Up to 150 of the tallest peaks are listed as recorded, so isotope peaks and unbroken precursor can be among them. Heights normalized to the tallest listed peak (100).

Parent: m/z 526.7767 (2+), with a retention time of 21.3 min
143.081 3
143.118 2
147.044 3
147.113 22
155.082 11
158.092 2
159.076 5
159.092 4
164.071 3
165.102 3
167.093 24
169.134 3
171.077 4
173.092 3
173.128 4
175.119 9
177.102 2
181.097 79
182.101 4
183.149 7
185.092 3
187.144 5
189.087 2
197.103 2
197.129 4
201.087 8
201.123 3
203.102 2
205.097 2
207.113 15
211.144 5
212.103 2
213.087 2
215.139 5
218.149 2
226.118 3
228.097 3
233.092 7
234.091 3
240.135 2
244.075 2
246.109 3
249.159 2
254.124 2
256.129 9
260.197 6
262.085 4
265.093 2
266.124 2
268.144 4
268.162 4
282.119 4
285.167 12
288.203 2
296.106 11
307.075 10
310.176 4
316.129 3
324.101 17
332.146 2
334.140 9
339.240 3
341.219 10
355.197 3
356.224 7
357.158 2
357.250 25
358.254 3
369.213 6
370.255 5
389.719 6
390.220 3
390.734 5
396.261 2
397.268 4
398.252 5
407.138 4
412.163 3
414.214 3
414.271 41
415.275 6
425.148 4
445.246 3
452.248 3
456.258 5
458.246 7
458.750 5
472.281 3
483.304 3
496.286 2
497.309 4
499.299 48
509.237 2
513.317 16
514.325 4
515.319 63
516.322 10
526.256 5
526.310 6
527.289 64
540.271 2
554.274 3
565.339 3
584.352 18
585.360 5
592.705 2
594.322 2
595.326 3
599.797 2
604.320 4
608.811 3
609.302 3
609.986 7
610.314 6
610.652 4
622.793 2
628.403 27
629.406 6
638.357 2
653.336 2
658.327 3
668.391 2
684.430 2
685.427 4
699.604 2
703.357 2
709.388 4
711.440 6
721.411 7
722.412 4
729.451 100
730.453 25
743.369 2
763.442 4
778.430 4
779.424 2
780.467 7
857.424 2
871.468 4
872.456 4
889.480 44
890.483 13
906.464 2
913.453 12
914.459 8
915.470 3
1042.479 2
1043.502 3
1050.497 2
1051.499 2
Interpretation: YC[+57.0215]TITGPLK
Match confidence: 0.99
Mods: carbamidomethylation on C2 | Chemical formula: C47H77N11O14S | Precursor mass error: +1.5 ppm | Cleavages seen: 8 of 8 | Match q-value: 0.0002 | Precursor neutral mass: 1051.539 Da | Stretches of unproven order: none
Fragment ions: 147.113 (y1), 155.082 (int(GP)), 159.076 (int(TG)), 183.149 (int(PL-CO)), 187.144 (int(TI-CO)), 197.129 (int(TI-H2O)), 211.144 (int(PL)), 215.139 (int(TI)), 234.091 (int(C[+57.0215]T-CO)), 244.075 (int(C[+57.0215]T-H2O)), 249.159 (y5-H2O^2), 256.129 (int(TGP)), 260.197 (y2), 262.085 (int(C[+57.0215]T)), 296.106 (a2), 324.101 (b2), 339.240 (y3-H2O), 356.224 (y7-H2O^2), 357.250 (y3), 358.254 (y3 isotope), 369.213 (int(ITGP)), 396.261 (y4-H2O), 407.138 (b3-H2O), 414.271 (y4), 415.275 (y4 isotope), 425.148 (b3), 445.246 (y8^2), 497.309 (y5-H2O), 515.319 (y5), 516.322 (y5 isotope), 628.403 (y6), 629.406 (y6 isotope), 711.440 (y7-H2O), 729.451 (y7), 730.453 (y7 isotope), 871.468 (y8-H2O), 872.456 (y8-NH3), 889.480 (y8), 890.483 (y8 isotope)

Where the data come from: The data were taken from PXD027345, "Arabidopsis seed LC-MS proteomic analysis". The sample is from Arabidopsis thaliana. Digestion protease: trypsin. Acquisition details: instrument Q Exactive HF, fragmentation HCD.